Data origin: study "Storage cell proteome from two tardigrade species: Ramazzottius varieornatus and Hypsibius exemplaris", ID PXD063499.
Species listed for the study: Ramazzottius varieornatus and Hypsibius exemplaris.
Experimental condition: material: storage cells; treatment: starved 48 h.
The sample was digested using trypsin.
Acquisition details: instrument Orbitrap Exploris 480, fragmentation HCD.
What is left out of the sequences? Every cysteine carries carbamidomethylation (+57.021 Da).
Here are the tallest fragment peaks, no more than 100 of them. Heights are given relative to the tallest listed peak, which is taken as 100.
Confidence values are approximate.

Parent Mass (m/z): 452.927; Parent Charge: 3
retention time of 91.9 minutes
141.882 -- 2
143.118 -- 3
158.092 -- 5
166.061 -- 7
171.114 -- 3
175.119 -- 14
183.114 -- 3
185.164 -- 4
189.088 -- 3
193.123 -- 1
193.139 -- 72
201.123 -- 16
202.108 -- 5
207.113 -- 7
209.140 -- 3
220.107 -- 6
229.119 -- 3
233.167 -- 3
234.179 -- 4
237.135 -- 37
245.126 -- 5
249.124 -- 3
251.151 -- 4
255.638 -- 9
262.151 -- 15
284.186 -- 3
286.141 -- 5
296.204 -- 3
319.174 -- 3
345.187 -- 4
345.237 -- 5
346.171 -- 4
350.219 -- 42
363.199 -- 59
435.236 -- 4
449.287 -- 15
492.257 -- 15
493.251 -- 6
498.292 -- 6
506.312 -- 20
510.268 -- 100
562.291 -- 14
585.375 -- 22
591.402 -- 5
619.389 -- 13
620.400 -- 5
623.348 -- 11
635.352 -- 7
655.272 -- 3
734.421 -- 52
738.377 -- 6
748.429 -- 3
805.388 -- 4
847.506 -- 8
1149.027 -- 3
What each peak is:
| m/z | ion |
|---|---|
| 510.268 | y4+ |
| 363.199 | y3+ |
| 734.421 | b7+ |
| 350.219 | b3+ |
| 237.135 | b2+ |
| 506.312 | b5+ |
| 201.123 | internal LD-CO |
| 449.287 | b4+ |
| 492.257 | y4-H2O+ |
| 262.151 | y2+ |
| 175.119 | y1+ |
| 619.389 | b6+ |
| 623.348 | y5+ |
| 255.638 | y4++ |
| 847.506 | b8+ |
| 738.377 | y6+ |
| 245.126 | y2-NH3+ |
| 286.141 | internal GLD |
| 158.092 | y1-NH3+ |
| 591.402 | a6+ |
| 345.187 | y3-H2O+ |
| 346.171 | y3-NH3+ |
| 251.151 | internal HL |
| 209.140 | a2+ |
| 229.119 | internal LD |
| 189.088 | internal TS |
| 171.114 | internal GL |
| 143.118 | internal GL-CO |
| 249.124 | internal FT |
Suggested sequence: VHLVGLDIFTSR
Chance of being right: 99%
Share of listed intensity explained: 70%
Bonds covered: 10 of 11
Protein: Eukaryotic translation initiation factor 5A (RvY_12917-1, A0A1D1VTN8)
Location: 60-71
Organism: Ramazzottius varieornatus
Neutral mass: 1355.759 Da